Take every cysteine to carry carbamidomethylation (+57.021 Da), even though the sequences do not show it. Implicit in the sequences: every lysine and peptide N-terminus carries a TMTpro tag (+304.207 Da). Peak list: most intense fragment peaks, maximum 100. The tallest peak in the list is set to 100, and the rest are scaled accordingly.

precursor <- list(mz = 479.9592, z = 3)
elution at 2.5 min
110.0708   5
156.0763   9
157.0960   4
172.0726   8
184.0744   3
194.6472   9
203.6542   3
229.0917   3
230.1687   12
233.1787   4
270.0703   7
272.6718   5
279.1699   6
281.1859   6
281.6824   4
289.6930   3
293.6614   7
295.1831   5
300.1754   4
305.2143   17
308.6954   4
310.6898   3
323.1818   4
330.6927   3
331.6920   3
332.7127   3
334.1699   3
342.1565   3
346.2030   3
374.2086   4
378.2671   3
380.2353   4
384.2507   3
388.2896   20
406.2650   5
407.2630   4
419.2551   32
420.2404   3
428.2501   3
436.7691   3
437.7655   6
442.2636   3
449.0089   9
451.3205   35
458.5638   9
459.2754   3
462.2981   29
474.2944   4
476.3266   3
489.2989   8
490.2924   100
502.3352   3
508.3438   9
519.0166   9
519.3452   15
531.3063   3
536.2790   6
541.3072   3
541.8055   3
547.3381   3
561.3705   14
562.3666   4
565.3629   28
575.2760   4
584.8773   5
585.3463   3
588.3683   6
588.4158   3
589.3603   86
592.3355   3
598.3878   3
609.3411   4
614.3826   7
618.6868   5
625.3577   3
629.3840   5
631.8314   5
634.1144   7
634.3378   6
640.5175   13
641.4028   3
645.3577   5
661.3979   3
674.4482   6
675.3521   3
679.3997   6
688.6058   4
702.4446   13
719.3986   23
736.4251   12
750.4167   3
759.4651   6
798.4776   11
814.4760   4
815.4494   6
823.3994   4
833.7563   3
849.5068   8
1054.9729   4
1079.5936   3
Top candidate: NAVIGNNK (confidence 99%)
Mods: only the fixed ones
Chemical formula: C50[13C]14H110N14[15N]4O18
Calculated monoisotopic mass: 1436.8597 Da
Mass error: -2.7 ppm
Intensity explained: 51%
From protein: Armadillo repeat-containing protein 8 (ARMC8, Q8IUR7)
Organism: Homo sapiens
Precursor neutral mass: 1436.856 Da
Stretches of unproven order: none
Fragment ions: {"internal GN": 172.07, "internal NN": 229.09, "intact tag": 305.21, "y3-NH3++": 331.69, "b1+": 419.26, "y1+": 451.32, "a2+": 462.30, "b2+": 490.29, "a3+": 561.37, "y2+": 565.36, "b3+": 589.36, "a4+": 674.45, "y3+": 679.40, "b4+": 702.44, "y4-NH3+": 719.40, "y4+": 736.43, "b5+": 759.47, "y5+": 849.51}

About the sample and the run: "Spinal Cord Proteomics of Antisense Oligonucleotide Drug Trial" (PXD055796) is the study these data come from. This sample is of Homo sapiens origin. Recorded for this sample: run type: fraction series; material: spinal cord tissue; extract: high-pH reversed-phase peptide fraction; fraction: 05. The enzyme used for digestion was trypsin. For these measurements the instrument was Orbitrap Astral and fragmentation was done by HCD.